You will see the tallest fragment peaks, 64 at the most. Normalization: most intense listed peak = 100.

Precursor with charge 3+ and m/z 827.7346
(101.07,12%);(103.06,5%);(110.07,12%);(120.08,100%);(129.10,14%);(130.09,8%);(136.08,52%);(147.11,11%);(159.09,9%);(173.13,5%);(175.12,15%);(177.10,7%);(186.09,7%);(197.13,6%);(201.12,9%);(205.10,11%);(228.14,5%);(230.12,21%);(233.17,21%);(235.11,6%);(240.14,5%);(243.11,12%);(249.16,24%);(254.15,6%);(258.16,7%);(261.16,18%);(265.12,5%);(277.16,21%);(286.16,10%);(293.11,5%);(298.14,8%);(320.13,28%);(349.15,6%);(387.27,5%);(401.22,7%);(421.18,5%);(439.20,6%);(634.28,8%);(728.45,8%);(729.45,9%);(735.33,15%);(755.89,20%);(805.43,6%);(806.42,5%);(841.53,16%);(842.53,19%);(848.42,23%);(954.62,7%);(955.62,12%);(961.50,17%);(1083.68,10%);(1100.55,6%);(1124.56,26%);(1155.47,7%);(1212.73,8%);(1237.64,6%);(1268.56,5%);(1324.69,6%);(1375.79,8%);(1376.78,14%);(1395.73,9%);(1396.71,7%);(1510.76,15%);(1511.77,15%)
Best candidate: FGDFGGQYVPEALHTC(+57.02)LAELEK (high)
PTMs: carbamidomethylation on C16
Monoisotopic mass: 2480.1682 Da
Mass error: +5.5 ppm
Matched intensity: 45%
Cleavages seen: 7 of 21
Source protein: Tryptophan synthase (TRP5, A0A1D8PMH6)
Protein positions: 300-321
Stretches of unproven order: F1-G2, F4-Y8, P10-A12, H14-E21
Annotation:
101.07	immonium Q
110.07	immonium H
120.08	immonium F
129.10	y(1)-H2O
130.09	y(1)-NH3
136.08	immonium Y
147.11	y(1)
177.10	a(2)
205.10	b(2)
243.11	internal-GGQ
286.16	y(5)-H2O++
298.14	internal-PEA
320.13	b(3)
349.15	internal-GQY
755.89	y(13)++
805.43	y(14)++
1100.55	y(9)
1268.56	b(12)
1396.71	y(12)-NH3
1510.76	y(13)
1511.77	y(13) iso1
Looks chimeric with: FLASLYILTSEEGGR/2 at m/z 828.44, with y(1) 175.12, b(2) 261.16, y(6) 634.28, y(7) 735.33, y(8) 848.42, y(9) 961.50, y(10) 1124.56, y(12) 1324.69, y(13) 1395.73

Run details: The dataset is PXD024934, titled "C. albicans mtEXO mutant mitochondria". The sample was sourced from Candida albicans. Conditions of this sample: material: isolated mitochondria; extract: FASP trypsin digest. Digestion protease: trypsin. How were the spectra acquired? On LTQ Orbitrap Elite, using HCD.